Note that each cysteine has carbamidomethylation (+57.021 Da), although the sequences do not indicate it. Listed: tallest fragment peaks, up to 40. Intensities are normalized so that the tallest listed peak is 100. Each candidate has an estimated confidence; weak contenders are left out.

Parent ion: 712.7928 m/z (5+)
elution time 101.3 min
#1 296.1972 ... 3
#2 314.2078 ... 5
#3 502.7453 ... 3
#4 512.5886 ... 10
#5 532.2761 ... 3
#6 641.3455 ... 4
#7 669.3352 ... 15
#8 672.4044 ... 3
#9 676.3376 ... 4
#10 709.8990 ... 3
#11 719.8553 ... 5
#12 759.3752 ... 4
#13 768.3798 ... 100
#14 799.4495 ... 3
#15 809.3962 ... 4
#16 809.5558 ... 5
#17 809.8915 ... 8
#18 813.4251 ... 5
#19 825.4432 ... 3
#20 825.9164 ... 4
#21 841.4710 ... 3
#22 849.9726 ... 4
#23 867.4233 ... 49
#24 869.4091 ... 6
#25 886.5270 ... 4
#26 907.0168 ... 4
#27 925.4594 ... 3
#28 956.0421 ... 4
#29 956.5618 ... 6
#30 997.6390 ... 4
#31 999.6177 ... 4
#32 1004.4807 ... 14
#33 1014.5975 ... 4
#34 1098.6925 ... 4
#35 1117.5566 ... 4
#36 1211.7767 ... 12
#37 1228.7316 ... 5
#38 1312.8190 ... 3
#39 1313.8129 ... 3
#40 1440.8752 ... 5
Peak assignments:
296.1972  b3-H2O
314.2078  b3
502.7453  y8²⁺
512.5886  y13³⁺
532.2761  int. PSSFL
669.3352  y17³⁺
676.3376  y11²⁺
719.8553  y12²⁺
759.3752  y13-H2O²⁺
768.3798  y13²⁺
867.4233  y7
956.0421  b17²⁺
997.6390  b9
1004.4807  y8
1098.6925  b10
1117.5566  y9
1211.7767  b11
1312.8190  b12
1313.8129  b12+i
1440.8752  b13
Ranked matches:
- VLTISTLRLTITQLENNIPSSFLHPNWASHR isolated at M+1 | good
PTMs: none; Formula: C160H256N46O46; Matched intensity: 74%; Bonds covered: 14 of 30; Source protein: Nucleosome-remodeling factor subunit BPTF (BPTF, Q12830); Species: Homo sapiens; Observed mass: 3558.928 Da (M+1 peak)

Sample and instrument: This one is from Homo sapiens. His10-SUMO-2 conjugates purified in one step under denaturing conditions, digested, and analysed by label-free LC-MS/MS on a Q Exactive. Sample conditions: strain: U2OS; treatment: hydroxyurea; time: 24 h; extract: His10-SUMO-2 conjugate purification (denaturing). Digest: trypsin. Tandem mass spectra were obtained by HCD.